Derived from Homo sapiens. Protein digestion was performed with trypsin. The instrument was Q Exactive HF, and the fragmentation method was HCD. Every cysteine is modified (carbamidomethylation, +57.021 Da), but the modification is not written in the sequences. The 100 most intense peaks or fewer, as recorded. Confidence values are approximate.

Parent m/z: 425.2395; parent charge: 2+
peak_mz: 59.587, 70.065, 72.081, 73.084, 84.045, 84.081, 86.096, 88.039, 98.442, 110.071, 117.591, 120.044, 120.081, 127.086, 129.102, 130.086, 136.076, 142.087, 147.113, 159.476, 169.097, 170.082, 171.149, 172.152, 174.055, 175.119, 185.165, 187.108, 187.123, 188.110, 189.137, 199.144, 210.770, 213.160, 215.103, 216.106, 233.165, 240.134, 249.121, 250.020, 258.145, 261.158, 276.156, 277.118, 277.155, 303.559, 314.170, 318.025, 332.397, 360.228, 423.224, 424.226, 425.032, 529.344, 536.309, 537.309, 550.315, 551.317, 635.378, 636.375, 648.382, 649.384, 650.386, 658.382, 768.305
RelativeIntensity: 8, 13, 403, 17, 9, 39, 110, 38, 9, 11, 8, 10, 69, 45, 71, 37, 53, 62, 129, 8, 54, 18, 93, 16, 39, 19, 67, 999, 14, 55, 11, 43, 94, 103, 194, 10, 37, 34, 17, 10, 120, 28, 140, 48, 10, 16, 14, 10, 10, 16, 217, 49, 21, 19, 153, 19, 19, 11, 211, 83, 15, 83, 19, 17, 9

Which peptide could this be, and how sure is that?
- DVVLFEK (confidence 99%)

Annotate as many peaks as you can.
147.113,y(1)
276.156,y(2)
423.224,y(3)
536.309,y(4)
635.378,y(5)
215.103,b(2)
314.170,b(3)
129.102,y(1)-H2O
130.086,y(1)-NH3
258.145,y(2)-H2O
88.039,a(1)
187.108,a(2)
171.149,int(VV-CO)
185.165,int(VL-CO)
199.144,int(VV)
213.160,int(VL)
233.165,int(LF-CO)
249.121,int(FE-CO)
261.158,int(LF)
277.118,int(FE)
360.228,int(VLF)
72.081,immonium V
84.045,immonium E-H2O
84.081,immonium K-NH3
86.096,immonium L/I
120.081,immonium F
73.084,immonium V+i
172.152,int(VV-CO)+i
188.110,a(2)+i
216.106,b(2)+i
424.226,y(3)+i
537.309,y(4)+i
636.375,y(5)+i

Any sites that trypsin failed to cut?
Missed cleavages: none.

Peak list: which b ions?
b2 and b3.